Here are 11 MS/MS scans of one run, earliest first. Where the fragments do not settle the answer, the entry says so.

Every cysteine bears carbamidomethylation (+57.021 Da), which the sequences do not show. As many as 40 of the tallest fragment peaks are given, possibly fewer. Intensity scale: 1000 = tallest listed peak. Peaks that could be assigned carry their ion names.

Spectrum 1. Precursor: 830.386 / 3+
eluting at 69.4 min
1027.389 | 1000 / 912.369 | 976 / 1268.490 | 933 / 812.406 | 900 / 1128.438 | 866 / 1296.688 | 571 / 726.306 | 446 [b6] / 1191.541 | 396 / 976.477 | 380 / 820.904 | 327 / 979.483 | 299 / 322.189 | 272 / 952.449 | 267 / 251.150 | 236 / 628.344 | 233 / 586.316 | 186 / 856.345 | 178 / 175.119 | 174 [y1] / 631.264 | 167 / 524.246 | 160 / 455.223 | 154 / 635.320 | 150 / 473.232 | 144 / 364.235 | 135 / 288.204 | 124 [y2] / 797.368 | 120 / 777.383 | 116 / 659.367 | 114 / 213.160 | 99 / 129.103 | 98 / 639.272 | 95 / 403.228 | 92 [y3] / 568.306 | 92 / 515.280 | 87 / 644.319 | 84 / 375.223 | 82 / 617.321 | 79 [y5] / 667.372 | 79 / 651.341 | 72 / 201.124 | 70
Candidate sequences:
* KEYGM(ox)TYNDFFM(ox)VLTDVDLR | tentative, 60%

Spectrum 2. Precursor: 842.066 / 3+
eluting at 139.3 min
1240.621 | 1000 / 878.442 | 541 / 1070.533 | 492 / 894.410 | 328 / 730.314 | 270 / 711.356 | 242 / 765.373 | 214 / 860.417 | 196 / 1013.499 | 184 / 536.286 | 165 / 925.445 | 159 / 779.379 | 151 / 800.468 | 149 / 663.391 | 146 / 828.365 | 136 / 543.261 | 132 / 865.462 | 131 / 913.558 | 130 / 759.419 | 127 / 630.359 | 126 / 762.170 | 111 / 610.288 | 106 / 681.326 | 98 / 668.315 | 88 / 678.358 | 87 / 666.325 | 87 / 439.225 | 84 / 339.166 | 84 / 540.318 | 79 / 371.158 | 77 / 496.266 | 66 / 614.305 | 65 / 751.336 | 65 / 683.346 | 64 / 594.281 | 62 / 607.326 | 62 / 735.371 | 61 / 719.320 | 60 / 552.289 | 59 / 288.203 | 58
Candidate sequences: unassigned

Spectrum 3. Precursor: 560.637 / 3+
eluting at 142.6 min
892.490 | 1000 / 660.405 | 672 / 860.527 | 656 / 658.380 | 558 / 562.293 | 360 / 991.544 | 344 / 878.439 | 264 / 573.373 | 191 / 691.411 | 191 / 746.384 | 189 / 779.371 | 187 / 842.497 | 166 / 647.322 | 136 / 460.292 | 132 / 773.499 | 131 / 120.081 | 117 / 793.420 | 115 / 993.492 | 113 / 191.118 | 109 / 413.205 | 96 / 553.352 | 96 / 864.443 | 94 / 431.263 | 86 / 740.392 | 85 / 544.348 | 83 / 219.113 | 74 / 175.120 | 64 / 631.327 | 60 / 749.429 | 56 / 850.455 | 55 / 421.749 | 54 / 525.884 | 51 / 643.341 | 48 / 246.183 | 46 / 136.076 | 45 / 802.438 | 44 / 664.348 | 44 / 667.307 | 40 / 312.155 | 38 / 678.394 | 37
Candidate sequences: unassigned

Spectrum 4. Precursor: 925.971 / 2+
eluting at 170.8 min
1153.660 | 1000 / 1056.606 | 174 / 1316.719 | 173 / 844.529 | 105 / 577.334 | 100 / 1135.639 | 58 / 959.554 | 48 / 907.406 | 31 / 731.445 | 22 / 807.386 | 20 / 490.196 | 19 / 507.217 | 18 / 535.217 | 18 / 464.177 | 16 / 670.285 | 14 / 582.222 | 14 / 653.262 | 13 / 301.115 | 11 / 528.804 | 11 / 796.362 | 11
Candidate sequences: no peptide assigned

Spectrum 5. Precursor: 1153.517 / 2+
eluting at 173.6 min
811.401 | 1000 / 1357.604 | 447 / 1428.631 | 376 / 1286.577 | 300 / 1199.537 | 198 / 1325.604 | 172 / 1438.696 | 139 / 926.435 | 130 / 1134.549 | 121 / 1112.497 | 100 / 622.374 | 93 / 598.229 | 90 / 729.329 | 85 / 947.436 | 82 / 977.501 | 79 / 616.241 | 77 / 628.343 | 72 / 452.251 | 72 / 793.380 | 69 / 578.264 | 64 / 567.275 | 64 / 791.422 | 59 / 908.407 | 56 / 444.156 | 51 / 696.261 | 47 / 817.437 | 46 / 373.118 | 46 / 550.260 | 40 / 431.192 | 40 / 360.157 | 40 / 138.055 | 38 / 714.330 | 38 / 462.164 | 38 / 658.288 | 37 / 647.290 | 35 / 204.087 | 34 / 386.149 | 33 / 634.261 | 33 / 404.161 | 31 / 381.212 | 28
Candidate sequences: no confident match
Seems to contain ions of: ETCAATLEAASSGEDPFDAFSK, charge 2, m/z 1152.51; its peaks: y3 381.21, y4 452.25, b4 462.16, y5 567.28, y7 811.40, y10 1112.50, y14 1428.63

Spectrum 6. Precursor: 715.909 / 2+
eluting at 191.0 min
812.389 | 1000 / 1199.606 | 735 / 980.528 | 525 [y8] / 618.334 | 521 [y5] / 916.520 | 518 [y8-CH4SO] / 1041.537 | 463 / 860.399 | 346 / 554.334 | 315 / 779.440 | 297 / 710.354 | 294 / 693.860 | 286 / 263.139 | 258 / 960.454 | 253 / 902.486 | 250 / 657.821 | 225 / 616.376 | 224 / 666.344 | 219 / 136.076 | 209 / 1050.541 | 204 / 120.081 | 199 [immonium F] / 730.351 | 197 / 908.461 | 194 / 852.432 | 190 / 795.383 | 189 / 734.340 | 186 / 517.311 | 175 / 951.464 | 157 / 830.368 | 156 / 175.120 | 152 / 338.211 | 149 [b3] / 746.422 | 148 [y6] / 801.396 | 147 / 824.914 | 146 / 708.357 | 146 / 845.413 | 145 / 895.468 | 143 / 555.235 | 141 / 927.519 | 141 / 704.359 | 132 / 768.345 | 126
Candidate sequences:
* (pyro)-QLLLSFKPVM(ox)QK | tentative, 40%

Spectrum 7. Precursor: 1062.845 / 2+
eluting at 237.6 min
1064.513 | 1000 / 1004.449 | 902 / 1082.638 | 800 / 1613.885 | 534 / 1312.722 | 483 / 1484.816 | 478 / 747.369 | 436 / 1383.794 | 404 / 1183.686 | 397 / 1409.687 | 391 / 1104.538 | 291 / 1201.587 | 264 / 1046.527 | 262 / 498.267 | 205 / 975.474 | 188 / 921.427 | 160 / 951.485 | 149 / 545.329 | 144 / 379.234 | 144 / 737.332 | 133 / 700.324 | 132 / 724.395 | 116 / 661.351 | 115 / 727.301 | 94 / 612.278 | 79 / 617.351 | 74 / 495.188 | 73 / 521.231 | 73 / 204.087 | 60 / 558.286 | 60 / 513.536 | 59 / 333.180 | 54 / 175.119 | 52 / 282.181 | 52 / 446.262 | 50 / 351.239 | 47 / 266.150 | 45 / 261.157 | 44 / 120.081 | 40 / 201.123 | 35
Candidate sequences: unknown

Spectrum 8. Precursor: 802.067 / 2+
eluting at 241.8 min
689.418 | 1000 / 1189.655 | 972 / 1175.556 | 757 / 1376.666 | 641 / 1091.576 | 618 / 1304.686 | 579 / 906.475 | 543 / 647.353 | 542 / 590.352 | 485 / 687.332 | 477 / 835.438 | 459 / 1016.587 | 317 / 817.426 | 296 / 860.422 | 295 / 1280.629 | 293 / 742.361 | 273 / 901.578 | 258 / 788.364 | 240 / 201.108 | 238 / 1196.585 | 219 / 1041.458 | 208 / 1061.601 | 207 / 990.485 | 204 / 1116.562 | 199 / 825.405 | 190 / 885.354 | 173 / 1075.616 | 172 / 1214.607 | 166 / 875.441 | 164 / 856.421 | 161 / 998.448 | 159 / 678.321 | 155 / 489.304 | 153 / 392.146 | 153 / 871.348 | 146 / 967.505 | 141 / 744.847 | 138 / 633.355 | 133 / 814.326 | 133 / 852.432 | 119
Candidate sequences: unknown
Seems to contain ions of: AEYSYEAALTGADCVIVTAGLTK, charge 3, m/z 801.73; its peaks: y5 489.30, y6 590.35, y7 689.42, b7 814.33, b9 998.45, y10 1061.60, y13 1304.69

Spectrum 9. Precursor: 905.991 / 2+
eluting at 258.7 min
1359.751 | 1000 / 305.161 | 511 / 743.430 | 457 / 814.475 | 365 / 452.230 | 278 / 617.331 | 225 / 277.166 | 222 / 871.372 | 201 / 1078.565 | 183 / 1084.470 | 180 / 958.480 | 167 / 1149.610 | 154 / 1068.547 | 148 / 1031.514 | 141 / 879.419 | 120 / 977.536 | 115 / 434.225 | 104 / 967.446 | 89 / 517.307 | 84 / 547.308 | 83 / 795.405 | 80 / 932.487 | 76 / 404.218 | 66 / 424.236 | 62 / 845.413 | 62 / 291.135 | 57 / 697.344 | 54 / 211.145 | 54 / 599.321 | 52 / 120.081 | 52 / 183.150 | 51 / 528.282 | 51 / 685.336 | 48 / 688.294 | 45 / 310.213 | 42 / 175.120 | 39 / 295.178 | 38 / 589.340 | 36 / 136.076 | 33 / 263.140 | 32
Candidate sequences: no peptide assigned

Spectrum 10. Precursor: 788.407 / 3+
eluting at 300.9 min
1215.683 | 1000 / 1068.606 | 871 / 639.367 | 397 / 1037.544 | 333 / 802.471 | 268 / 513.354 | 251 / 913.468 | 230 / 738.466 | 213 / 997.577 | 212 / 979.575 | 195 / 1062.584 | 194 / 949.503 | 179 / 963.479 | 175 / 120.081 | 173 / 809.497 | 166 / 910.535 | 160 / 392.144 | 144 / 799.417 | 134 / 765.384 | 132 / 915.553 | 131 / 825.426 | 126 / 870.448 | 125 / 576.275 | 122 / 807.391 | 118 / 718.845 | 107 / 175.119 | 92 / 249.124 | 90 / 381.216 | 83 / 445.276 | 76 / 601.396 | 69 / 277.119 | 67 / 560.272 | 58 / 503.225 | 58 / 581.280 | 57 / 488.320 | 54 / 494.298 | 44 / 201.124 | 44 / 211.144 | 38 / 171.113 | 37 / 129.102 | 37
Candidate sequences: unidentified
Seems to contain ions of: FEDVTNFGVTHM(ox)IQNLAFASTAHLSLLR, charge 4, m/z 787.91; its peaks: y1 175.12, b2 277.12, b3 392.14, y4 488.32, y6 738.47, y7 809.50, y9 997.58, y11 1215.68

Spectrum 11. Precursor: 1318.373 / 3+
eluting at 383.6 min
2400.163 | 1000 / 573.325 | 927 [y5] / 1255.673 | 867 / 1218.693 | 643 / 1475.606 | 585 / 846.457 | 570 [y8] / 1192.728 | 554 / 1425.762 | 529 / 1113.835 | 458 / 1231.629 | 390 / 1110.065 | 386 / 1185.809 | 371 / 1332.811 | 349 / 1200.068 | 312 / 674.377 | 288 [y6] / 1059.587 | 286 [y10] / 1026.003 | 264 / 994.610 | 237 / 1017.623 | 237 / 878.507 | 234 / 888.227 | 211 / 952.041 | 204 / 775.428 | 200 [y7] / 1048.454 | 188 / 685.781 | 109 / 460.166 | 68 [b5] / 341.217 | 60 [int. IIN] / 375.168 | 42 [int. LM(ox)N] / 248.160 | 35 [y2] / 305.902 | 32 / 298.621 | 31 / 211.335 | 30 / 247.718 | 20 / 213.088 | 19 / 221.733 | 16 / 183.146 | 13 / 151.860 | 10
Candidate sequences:
* SAEGDSEVGLPVIRDPSIINLLTSAVLM(ox)NVATTPDITK | tentative, 60%

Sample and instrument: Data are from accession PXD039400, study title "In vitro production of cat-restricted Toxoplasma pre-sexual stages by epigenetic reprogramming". Organisms in this study: Homo sapiens and Toxoplasma gondii RH. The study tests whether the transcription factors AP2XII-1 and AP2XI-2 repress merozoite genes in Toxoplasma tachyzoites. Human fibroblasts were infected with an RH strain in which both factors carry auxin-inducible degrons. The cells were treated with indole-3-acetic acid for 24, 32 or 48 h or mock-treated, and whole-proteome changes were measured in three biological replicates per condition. Sample conditions: strain: RH AP2XII-1 mAID / AP2XI-2 mAID; material: infected human foreskin fibroblast cells; genotype: AP2XII-1 and AP2XI-2 conditional double knockdown (auxin-inducible degron); treatment: indole-3-acetic acid (AP2 depletion); time: 48 h; medium: DMEM with 10% fetal bovine serum. The digesting enzyme was trypsin. MS used: Q Exactive HF.